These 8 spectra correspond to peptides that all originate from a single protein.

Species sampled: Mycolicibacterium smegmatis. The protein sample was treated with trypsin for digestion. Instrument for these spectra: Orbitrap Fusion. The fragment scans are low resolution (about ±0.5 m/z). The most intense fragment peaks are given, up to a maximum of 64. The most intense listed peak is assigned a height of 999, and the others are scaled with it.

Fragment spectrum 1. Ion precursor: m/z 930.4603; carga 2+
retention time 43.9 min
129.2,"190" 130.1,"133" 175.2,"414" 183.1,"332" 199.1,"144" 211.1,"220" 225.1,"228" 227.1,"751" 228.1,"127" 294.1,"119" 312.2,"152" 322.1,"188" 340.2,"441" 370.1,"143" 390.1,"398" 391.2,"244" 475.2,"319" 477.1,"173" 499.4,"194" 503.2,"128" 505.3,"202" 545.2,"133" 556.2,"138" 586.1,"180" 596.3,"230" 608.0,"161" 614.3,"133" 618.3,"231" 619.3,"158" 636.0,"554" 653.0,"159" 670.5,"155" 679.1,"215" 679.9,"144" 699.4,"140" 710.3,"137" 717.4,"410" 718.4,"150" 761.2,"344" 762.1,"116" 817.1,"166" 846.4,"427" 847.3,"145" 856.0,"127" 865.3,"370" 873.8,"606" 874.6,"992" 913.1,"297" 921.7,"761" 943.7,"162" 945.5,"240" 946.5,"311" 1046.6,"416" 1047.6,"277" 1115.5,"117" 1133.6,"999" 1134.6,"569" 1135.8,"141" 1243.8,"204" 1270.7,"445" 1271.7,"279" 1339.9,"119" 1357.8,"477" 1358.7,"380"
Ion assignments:
175.2 y1 +R
391.2 y3 +SE
505.3 y4 +N
618.3 y5 +L
717.4 y6 +V
846.4 y7 +E
945.5 y8 +V
1046.6 y9 +T
1133.6 y10 +S
1270.7 y11 +H
636.0 y11^2+
1357.8 y12 +S
761.2 y13^2+ +Y
873.8 y15^2+ +PE
211.1 b2 +LP
340.2 b3 +E
503.2 b4 +Y
670.5 y12-H2O^2+
183.1 a2
312.2 a3
699.4 a6 or y6-H2O
921.7 parent-H2O^2+
718.4 y6 iso1
847.3 y7 iso1
1047.6 y9 iso1
1134.6 y10 iso1
1271.7 y11 iso1
1358.7 y12 iso1
Rank 1: LPEYSHSTVEVLNSER [99%]

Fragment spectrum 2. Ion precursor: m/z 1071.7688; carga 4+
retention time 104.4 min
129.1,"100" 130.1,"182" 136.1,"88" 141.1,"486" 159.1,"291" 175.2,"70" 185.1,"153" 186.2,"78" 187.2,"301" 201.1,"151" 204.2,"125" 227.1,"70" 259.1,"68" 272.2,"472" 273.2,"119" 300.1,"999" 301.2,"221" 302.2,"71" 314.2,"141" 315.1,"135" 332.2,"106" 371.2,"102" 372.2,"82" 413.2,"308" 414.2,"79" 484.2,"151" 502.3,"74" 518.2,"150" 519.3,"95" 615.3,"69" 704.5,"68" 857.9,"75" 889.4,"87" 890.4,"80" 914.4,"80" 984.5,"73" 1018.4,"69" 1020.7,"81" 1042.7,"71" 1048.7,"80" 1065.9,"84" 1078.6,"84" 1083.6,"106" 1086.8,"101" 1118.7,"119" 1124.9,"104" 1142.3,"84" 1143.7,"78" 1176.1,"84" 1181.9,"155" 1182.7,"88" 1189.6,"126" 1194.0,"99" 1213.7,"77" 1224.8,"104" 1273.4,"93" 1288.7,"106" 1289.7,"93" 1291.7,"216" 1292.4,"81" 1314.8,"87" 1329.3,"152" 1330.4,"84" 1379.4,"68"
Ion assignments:
204.2 y2 +GK
332.2 y3 +Q
518.2 y4 +W
704.5 y5 +W
889.4 y7 +AN
1189.6 y10 +ATQ
1288.7 y11 +V
1194.0 y21^2+
1314.8 y23^2+ +QL
1379.4 y24^2+ +E
1181.9 y31^3+
1224.8 y32^3+ +E
1329.3 y35^3+ +LAE
300.1 b2 +LW
413.2 b3 +L
484.2 b4 +A
914.4 b8
1213.7 b11 +IDA
1273.4 b21^2+
129.1 y1-H2O
130.1 y1-NH3
187.2 y2-NH3
314.2 y3-H2O
272.2 a2
1086.8 y19^2+ or y28^3+
159.1 imm(W)
414.2 b3 iso1
1289.7 y11 iso1
Rank 1: LWLAEEGDIDAQWEQLSQRFEGTGHVVATQANWWQGK [99%]

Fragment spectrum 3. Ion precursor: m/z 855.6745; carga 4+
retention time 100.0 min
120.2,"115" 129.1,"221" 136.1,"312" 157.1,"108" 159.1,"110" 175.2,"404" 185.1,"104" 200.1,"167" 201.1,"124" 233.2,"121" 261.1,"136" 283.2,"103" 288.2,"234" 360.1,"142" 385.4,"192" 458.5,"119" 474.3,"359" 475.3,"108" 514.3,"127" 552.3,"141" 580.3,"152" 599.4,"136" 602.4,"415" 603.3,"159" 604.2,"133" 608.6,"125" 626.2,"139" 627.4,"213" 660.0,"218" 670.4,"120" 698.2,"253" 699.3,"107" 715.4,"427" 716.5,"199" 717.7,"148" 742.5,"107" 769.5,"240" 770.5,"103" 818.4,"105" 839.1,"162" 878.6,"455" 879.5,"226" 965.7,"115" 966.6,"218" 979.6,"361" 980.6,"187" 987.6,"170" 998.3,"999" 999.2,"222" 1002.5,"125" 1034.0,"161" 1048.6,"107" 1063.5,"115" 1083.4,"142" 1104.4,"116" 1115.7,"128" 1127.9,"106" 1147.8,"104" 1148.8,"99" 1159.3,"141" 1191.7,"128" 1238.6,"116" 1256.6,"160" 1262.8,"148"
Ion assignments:
175.2 y1 +R
288.2 y2 +L
474.3 y3 +W
602.4 y4 +Q
715.4 y5 +L
878.6 y6 +Y
979.6 y7 +T
514.3 b4
627.4 b5 +I
769.5 b7 +AA
385.4 b7^2+
987.6 b9 +M(+15.99)A
1115.7 b10 +Q
998.3 b18^2+
1083.4 b20^2+ +VA
1147.8 b21^2+ +E
157.1 y1-H2O
1262.8 b23-H2O^2+
129.1 a1
599.4 a5
670.4 a6
120.2 imm(F)
136.1 imm(Y)
159.1 imm(W)
475.3 y3 iso1
603.3 y4 iso1
716.5 y5 iso1
770.5 b7 iso1
879.5 y6 iso1
980.6 y7 iso1
Rank 1: RDEIIAAM(+15.99)AQTAKPYFGDVAEM(+15.99)TYLQWLR [99%]

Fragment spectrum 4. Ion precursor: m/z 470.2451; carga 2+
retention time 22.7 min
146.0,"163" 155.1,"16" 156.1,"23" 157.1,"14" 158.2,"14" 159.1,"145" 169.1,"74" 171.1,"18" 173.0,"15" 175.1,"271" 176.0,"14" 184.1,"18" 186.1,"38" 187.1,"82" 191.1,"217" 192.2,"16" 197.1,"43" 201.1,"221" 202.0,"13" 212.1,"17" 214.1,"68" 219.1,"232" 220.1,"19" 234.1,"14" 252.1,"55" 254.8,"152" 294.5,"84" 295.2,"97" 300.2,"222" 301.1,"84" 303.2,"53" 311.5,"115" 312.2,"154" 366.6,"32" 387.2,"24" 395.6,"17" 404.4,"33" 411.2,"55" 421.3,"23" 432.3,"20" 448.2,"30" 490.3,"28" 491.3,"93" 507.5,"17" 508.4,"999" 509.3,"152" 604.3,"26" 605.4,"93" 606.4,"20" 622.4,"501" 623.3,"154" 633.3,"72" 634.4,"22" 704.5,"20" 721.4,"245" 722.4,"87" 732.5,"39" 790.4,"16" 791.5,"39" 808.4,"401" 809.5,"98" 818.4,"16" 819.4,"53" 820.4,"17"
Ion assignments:
175.1 y1 +R
312.2 y2 +H
411.2 y3 +V
508.4 y4 +P
254.8 y4^2+
622.4 y5 +N
721.4 y6 +V
808.4 y7 +S
219.1 b2 +MS
432.3 b4 +VN
295.2 y2-NH3
490.3 y4-H2O
491.3 y4-NH3
604.3 y5-H2O
605.4 y5-NH3
791.5 y7-NH3
201.1 b2-H2O
300.2 b3-H2O
191.1 a2
509.3 y4 iso1
606.4 y5-NH3 iso1
623.3 y5 iso1
722.4 y6 iso1
809.5 y7 iso1
Rank 1: MSVNPVHR [99%]

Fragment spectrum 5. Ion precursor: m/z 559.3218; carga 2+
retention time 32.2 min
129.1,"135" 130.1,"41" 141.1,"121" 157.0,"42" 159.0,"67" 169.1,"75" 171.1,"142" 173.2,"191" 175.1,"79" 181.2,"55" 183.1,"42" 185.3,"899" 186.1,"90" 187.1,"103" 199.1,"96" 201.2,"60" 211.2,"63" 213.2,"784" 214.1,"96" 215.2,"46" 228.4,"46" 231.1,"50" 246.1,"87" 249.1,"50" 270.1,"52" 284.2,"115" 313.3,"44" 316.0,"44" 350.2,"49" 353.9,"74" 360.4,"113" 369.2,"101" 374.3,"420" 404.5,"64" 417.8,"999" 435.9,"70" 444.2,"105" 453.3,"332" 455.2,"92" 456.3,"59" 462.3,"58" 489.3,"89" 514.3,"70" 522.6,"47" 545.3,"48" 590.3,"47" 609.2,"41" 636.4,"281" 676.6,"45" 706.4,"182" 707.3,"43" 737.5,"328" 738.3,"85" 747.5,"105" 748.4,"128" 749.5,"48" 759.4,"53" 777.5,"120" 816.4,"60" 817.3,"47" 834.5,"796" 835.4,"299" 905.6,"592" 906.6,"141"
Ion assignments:
374.3 y3 +ARK
489.3 y4 +D
636.4 y5 +F
737.5 y6 +T
369.2 y6^2+
834.5 y7 +P
417.8 y7^2+
905.6 y8 +A
453.3 y8^2+
213.2 b2 +LV
284.2 b3 +A
129.1 y1-H2O
360.4 y6-H2O^2+
816.4 y7-H2O
185.3 a2
738.3 y6 iso1
835.4 y7 iso1
906.6 y8 iso1
Rank 1: LVAPTFDARK [99%]

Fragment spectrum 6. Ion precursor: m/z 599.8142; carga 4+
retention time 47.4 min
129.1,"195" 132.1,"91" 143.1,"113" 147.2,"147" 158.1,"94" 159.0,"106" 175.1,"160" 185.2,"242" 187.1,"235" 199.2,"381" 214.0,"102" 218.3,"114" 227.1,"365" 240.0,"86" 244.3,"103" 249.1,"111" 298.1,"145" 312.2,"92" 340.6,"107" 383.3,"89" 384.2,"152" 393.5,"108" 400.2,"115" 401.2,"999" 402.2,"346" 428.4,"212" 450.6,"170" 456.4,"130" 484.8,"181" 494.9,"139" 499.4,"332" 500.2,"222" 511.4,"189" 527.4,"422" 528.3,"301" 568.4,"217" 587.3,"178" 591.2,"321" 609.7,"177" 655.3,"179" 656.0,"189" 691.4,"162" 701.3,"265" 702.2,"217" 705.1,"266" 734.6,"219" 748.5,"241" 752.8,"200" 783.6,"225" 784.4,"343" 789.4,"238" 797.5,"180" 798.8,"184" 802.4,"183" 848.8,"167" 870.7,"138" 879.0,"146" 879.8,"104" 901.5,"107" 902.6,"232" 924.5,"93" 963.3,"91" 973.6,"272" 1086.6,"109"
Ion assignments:
175.1 y1 +R
401.2 y3 +PE
587.3 y5 +AD
701.3 y6 +N
802.4 y7 +T
901.5 y8 +V
494.9 y9^2+ +S
879.0 y16^2+
428.4 b4
527.4 b5 +V
484.8 b9^2+
655.3 b12^2+ +PPM(+15.99)
705.1 b13^2+ +V
748.5 b14^2+ +S
848.8 b16^2+ +VT
383.3 y3-H2O
384.2 y3-NH3
129.1 a1
499.4 b14^3+ or a5
402.2 y3 iso1
Rank 1: RGITVLGDRPPM(+15.99)VSVTNADPER [99%]

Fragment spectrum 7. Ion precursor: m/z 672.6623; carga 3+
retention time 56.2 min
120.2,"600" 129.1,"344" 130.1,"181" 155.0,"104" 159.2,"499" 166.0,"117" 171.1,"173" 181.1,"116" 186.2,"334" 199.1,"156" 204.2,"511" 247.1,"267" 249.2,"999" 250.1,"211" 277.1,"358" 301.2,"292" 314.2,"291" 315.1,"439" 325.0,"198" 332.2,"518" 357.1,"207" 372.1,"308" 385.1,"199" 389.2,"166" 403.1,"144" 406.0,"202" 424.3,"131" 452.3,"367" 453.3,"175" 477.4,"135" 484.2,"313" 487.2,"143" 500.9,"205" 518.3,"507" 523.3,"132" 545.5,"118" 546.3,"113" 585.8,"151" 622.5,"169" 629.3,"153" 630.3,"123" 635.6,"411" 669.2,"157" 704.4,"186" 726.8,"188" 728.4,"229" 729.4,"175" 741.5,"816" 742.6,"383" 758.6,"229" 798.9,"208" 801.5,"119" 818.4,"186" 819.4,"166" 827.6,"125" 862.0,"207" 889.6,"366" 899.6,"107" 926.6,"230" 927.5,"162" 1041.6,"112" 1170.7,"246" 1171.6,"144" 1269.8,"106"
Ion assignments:
204.2 y2 +GK
332.2 y3 +Q
518.3 y4 +W
704.4 y5 +W
818.4 y6 +N
889.6 y7 +A
277.1 b2 +FE
629.3 b6
728.4 b7 +V
827.6 b8 +V
129.1 y1-H2O
186.2 y2-H2O
314.2 y3-H2O
249.2 a2
120.2 imm(F)
159.2 imm(W)
Rank 1: FEGTGHVVATQANWWQGK [99%]

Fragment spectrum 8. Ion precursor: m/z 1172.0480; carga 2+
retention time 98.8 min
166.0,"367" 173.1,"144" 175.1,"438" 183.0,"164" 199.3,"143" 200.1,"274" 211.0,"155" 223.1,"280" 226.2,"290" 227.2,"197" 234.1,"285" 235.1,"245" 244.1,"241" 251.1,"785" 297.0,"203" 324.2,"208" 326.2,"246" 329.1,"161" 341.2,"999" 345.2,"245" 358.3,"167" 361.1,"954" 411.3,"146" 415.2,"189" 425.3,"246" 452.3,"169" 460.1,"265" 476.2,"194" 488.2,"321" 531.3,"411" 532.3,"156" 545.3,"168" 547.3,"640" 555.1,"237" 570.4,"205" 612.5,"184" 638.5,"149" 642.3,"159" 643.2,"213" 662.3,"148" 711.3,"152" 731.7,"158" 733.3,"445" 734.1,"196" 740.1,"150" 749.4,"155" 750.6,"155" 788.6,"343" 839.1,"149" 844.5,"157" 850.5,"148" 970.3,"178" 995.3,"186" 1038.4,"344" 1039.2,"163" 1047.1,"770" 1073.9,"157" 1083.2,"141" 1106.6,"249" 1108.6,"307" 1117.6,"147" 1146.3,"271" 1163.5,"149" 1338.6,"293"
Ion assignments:
175.1 y1 +R
361.1 y3 +GE
547.3 y5 +AD
662.3 y6 +D
733.3 y7 +A
995.3 y9 +FD
1108.6 y10 +L
1338.6 y12 +ET
1047.1 y19^2+
251.1 b2 +LH
1117.6 b10-NH3
223.1 a2
476.2 y4 or b4
1106.6 a10 or y20-H2O^2+
734.1 y7 iso1
Rank 1: LHPQDFGPIETLFDADADGER [99%]

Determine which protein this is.
Fatty acid synthase (MSMEI_4637, I7GCU8).